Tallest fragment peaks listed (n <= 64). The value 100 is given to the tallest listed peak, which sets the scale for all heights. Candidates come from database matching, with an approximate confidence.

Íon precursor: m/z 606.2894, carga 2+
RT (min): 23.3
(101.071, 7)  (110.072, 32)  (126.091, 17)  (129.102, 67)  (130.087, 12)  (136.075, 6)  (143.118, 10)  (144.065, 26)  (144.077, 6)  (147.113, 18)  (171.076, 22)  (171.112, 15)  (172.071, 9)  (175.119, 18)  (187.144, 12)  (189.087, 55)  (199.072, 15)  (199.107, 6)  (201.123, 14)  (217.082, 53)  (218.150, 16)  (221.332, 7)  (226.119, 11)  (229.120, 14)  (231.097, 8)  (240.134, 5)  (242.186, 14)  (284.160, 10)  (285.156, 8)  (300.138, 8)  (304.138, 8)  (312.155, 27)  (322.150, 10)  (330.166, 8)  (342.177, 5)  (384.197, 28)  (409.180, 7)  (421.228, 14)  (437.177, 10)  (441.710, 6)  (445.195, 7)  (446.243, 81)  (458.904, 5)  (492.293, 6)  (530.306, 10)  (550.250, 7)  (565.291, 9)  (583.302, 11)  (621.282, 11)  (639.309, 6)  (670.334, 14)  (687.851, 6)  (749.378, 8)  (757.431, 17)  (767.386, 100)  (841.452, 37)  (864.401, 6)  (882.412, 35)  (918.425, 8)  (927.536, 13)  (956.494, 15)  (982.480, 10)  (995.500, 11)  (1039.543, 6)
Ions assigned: 110.07 [immonium H], 129.10 [y1-H2O], 130.09 [y1-NH3], 147.11 [y1], 189.09 [a2], 199.07 [b2-H2O], 201.12 [y2-NH3], 217.08 [b2], 218.15 [y2], 229.12 [int(ID)], 300.14 [int(PMA)], 304.14 [int(PSH-H2O)], 312.16 [b3-H2O], 322.15 [int(PSH)], 330.17 [b3], 384.20 [y7 2+], 437.18 [int(DPSH)], 441.71 [y8 2+], 445.20 [b4], 446.24 [y4], 583.30 [y5], 621.28 [int(PSHPMA)], 670.33 [y6], 749.38 [y7-H2O], 767.39 [y7], 864.40 [y8-H2O], 882.41 [y8], 995.50 [y9]
Ranked matches:
* N(deam)TIDPSHPMAK (0.99)
Modified residues: deamidation on N1
Chemical formula: C51H82N14O18S
Precursor mass error: -0.8 ppm
Backbone bonds with an ion: 8 of 10
Organism: Homo sapiens
Precursor neutral mass: 1210.564 Da
Order not shown by the fragments: N1-T2, P8-M9

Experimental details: The sample comes from Homo sapiens. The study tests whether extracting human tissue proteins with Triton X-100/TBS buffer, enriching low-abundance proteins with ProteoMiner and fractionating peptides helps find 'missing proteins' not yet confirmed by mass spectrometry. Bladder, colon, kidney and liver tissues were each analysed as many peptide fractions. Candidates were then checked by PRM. Frag. method: HCD.